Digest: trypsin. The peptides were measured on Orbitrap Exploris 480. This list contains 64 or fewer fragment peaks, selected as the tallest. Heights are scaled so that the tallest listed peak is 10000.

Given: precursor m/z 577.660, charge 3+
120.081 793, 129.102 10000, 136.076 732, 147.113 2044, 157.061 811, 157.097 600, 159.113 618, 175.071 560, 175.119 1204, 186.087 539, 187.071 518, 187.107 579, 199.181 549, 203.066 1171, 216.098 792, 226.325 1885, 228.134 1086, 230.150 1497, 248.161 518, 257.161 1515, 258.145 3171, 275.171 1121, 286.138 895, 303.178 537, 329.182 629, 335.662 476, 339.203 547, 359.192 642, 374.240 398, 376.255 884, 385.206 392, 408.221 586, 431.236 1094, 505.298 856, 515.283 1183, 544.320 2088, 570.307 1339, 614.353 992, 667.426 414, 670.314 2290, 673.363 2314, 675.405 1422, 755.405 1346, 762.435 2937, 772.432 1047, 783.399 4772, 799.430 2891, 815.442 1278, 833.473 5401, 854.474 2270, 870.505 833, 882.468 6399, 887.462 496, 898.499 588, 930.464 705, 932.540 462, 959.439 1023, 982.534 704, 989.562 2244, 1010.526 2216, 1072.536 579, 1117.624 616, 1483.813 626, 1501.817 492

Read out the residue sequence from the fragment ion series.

With m/z 577.660 and charge 3+, the precursor has a neutral mass of 1729.958 Da.

For the y series, read from the C-terminus and start from water plus a proton (19.018):
y1 147.113: +128.095 = K
y2 248.161: +101.048 = T
y3 376.255: +128.094 = K
y4 505.298: +129.043 = E
y6 675.405: +170.107 = a gap that may be A + V, or G + L/I (this step gives no order)
y7 762.435: +87.030 = S
y8 833.473: +71.038 = A
y9 932.540: +99.067 = V
y10 989.562: +57.022 = G
y11 1117.624: +128.062 = Q
y ion 1501.817: +384.193 = a stretch that the mass alone does not identify
MH+ exceeds the last y ion by 229.15, corresponding to a gap that may be K + T (this step gives no order)

b-ion series, N-terminus onward, starting at 1.007 (a proton):
b2 230.150: +229.143 = a gap that may be K + T (this step gives no order)
b3 359.192: +129.042 = E
b ion 515.283: +156.091 = a gap that may be R, or G + V (this step gives no order)
b ion 614.353: +99.070 = V
b ion 799.430: +185.077 = a gap that may be A + N, or G + Q (this step gives no order)
b ion 898.499: +99.069 = V
b ion 1483.813: +585.314 = a stretch that the mass alone does not identify
Difference between MH+ less water and the last b ion: 229.14 = a gap that may be K + T (this step gives no order)

Putting the steps together: <229.143>E<156.091>VQGVAS<170.107>EKTK. This is not a full sequence.

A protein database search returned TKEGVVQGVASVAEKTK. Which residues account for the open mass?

TK accounts for the 229.143 gap (calc. 229.143).
GV accounts for the 156.091 gap (calc. 156.090).
VA accounts for the 170.107 gap (calc. 170.106).
Whole peptide: calculated 1729.957 Da, measured 1729.958.

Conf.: high, 99%
Ions assigned: 129.102: y1-H2O; 147.113: y1; 228.134: int. GVA; 230.150: b2; 248.161: y2; 258.145: b5(2+); 286.138: int. EGV; 329.182: int. AEK; 359.192: b3; 376.255: y3; 385.206: int. EGVV; 505.298: y4; 515.283: b5; 614.353: b6; 675.405: y6; 762.435: y7; 799.430: b8; 833.473: y8; 870.505: a9; 898.499: b9; 932.540: y9; 989.562: y10; 1117.624: y11; 1483.813: b15; 1501.817: y15
Probably mixed in: SDSQLKNADVELQQR (3+), giving 175.119: y1; 203.066: b2; 303.178: y2; 431.236: y3; 544.320: y4; 673.363: y5; 772.432: y6; 887.462: y7; 959.439: b9; 1072.536: y9